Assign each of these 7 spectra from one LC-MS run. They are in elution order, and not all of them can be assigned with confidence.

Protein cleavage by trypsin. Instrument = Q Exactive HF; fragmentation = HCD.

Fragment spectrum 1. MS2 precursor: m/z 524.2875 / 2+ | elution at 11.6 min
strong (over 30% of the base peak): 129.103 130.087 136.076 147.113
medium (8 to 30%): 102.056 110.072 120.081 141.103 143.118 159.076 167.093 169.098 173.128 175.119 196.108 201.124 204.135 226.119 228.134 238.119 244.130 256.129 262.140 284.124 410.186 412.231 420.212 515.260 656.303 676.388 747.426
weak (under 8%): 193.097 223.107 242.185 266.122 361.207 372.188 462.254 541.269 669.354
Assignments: y1 = 147.113, y2 = 262.140, y3 = 361.207, y4 = 462.254, y6 = 676.388, y7 = 747.426, b3 = 372.188, y1-H2O = 129.103, y1-NH3 = 130.087, y2-H2O = 244.130, b2-NH3 = 284.124, b6-H2O = 669.354
Candidates, best first: {"[Carbamidomethyl]-DKATLTVDK": 0.60, "DK[Carbamidomethyl]ATLTVDK": 0.10, "D[Carbamidomethyl]KATLTVDK": 0.05, "none of these": 0.25}
The site of the modification is ambiguous.

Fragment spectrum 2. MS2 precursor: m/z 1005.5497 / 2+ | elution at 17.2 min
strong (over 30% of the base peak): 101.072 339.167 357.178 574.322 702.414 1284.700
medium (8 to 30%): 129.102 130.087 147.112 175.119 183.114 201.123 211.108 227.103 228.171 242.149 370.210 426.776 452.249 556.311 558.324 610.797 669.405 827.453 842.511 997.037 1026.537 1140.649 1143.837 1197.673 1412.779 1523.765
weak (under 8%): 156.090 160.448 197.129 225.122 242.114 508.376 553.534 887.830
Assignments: y1 = 147.112, y6 = 574.322, y7 = 702.414, y11 = 1140.649, y12 = 1197.673, y13 = 1284.700, y14 = 1412.779, y16²⁺ = 827.453, b3 = 357.178, y1-H2O = 129.102, y1-NH3 = 130.087, y2-H2O = 228.171, y6-H2O = 556.311, b2-H2O = 211.108, b3-H2O = 339.167, b4-H2O = 452.249, a2 = 201.123, precursor-NH3²⁺ = 997.037, int PE = 227.103, int SGP = 242.114, int QL = 242.149, int QLQ = 370.210, imm. Q = 101.072
Candidates, best first: {"EVQLQQSGPELVKP[Oxidation]GASVK": 0.35, "none of these": 0.65}

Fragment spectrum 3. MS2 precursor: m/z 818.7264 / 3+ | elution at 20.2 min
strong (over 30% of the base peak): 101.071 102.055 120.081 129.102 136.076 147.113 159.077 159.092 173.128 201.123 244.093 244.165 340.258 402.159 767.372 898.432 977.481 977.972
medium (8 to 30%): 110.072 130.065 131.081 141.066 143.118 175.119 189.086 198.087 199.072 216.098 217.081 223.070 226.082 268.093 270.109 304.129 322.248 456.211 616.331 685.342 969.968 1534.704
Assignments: y1 = 147.113, y2 = 244.165, y6 = 685.342, y12²⁺ = 767.372, y14²⁺ = 898.432, y16²⁺ = 977.481, b2 = 159.077, b4 = 402.159, y1-H2O = 129.102, b2-H2O = 141.066, b3-H2O = 270.109, a2 = 131.081, int SE-CO = 189.086, int QS-H2O = 198.087, int SE-H2O = 199.072, int QS = 216.098, int SE = 217.081, int EN-H2O = 226.082, int EN = 244.093, imm. Q = 101.071, imm. E = 102.055, imm. Y = 136.076, imm. W = 159.092
Candidates, best first: {"ASENVGTYVS[Formyl]WYQQKPEQSPK": 0.35, "none of these": 0.65}

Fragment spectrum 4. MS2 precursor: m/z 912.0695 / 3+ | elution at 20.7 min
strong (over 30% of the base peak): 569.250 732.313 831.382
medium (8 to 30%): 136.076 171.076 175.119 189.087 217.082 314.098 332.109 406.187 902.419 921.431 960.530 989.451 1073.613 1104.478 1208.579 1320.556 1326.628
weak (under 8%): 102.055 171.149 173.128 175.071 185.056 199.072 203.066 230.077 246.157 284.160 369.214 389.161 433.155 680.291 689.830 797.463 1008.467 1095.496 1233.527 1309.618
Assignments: y1 = 175.119, y2 = 246.157, y3 = 406.187, y4 = 569.250, y5 = 732.313, y6 = 831.382, y7 = 902.419, y8 = 989.451, y9 = 1104.478, y10 = 1233.527, b2 = 175.071, y3-NH3 = 389.161, int DS-H2O = 185.056, int DS = 203.066, int EDS-H2O = 314.098, int EDS = 332.109, imm. E = 102.055, imm. Y = 136.076
Candidates, best first: {"SSSPAYMQLSSLTFEDSAVYYC[Carbamidomethyl]AR selected as M+1": 0.70, "SSSTAYMELRSLTSDDSAVYYC[Carbamidomethyl]AR selected as M+1": 0.20}
The fragments do not clearly separate these candidates.

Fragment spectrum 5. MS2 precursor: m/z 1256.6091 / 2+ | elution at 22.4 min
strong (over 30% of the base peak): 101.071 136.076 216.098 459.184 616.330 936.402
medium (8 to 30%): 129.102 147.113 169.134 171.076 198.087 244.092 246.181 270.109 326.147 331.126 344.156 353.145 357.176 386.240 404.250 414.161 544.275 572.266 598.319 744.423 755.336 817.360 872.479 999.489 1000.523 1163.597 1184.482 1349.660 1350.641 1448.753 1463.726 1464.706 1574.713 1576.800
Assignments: y1 = 147.113, y2 = 246.181, y4 = 404.250, y6 = 616.330, y7 = 744.423, y8 = 872.479, y9 = 1000.523, y10 = 1163.597, y11 = 1349.660, y12 = 1463.726, y13 = 1576.800, b2 = 216.098, b3 = 344.156, b4 = 459.184, b5 = 572.266, b8 = 936.402, y1-H2O = 129.102, y4-H2O = 386.240, y6-H2O = 598.319, b2-H2O = 198.087, b3-H2O = 326.147, b7-H2O = 755.336, a1 = 101.071, a5 = 544.275, int QD = 244.092, int PDG = 270.109, int SQD = 331.126, int QDI = 357.176, imm. Y = 136.076
Candidates, best first: {"[Carbamidomethyl]-ASQDISNYLNWYQQKPDGTVK": 0.75, "none of these": 0.25}

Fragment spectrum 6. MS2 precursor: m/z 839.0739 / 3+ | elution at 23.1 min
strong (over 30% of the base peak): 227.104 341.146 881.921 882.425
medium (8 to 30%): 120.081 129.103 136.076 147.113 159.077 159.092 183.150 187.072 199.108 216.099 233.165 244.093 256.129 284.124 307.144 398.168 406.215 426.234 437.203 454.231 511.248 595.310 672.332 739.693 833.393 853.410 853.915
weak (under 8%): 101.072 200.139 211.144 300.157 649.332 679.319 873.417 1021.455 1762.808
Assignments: y1 = 147.113, y2 = 307.144, y3 = 406.215, y5 = 649.332, y8 = 1021.455, y14²⁺ = 833.393, y15²⁺ = 881.921, b2 = 187.072, b3 = 300.157, y1-H2O = 129.103, y15-NH3²⁺ = 873.417, a2 = 159.077, int PEN = 341.146, int IPEN = 454.231, int PPLTAD = 595.310, imm. F = 120.081, y15²⁺+i = 882.425
Candidates, best first: {"DAIPENLPPLTADFAE[Carbamidomethyl]DKDVC[Carbamidomethyl]K": 0.25, "DAIPENLPPLTADFAED[Carbamidomethyl]KDVC[Carbamidomethyl]K": 0.10, "none of these": 0.65}
The site of the modification is ambiguous.

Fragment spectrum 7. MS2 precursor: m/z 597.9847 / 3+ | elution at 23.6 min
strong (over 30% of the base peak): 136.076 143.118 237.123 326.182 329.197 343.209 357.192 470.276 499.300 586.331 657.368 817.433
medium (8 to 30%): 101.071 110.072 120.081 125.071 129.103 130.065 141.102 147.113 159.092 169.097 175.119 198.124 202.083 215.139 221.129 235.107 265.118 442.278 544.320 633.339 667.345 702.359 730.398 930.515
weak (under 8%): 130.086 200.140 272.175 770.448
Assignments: y1 = 175.119, y3 = 343.209, y4 = 442.278, y5 = 499.300, y6 = 586.331, y7 = 657.368, y8 = 770.448, b2 = 357.192, b3 = 470.276, b4 = 633.339, y3-NH3 = 326.182, b5-H2O = 702.359, a1 = 143.118, a2 = 329.197, int PA-CO = 141.102, int PA = 169.097, int SN = 202.083, imm. Y = 136.076, imm. W = 159.092
Candidates, best first: {"[Carbamidomethyl]-LWIYSTSNLASGVPAR": 0.75, "none of these": 0.25}